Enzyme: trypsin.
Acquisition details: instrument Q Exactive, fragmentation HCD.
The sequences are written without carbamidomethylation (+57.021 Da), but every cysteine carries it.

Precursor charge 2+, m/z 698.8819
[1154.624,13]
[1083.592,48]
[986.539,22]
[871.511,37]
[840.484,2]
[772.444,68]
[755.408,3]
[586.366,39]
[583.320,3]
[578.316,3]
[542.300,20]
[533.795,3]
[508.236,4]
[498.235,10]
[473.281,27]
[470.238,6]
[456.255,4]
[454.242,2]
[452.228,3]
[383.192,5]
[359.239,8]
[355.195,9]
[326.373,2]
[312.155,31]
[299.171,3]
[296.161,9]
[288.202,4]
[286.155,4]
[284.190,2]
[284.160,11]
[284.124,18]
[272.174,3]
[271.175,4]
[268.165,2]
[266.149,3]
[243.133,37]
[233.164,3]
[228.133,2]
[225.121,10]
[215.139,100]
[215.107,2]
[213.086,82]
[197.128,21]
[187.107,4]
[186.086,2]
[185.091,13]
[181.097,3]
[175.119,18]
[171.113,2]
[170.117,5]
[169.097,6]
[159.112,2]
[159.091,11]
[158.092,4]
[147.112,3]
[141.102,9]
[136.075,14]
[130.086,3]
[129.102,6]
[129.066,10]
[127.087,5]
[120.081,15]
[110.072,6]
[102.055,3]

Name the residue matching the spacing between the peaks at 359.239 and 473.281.
The match is asparagine (N): gap 114.042, residue mass 114.043.

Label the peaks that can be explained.
175.119 y1
288.202 y2
359.239 y3
473.281 y4
586.366 y5
772.444 y6
871.511 y7
986.539 y8
1083.592 y9
542.300 y9++
1154.624 y10
243.133 b2
158.092 y1-NH3
271.175 y2-NH3
456.255 y4-NH3
225.121 b2-H2O
296.161 b3-H2O
508.236 b5-H2O
102.055 a1
215.139 a2
141.102 internal AP-CO
169.097 internal AP
185.091 internal PD-CO
186.086 internal NA
213.086 internal PD
228.133 internal IN
284.124 internal APD
286.155 internal VW
299.171 internal INA
312.155 internal PDV
383.192 internal APDV
498.235 internal PDVW
159.091 imm. W

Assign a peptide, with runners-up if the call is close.
EIAPDVWINAIR, 0.99

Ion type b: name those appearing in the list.
b2.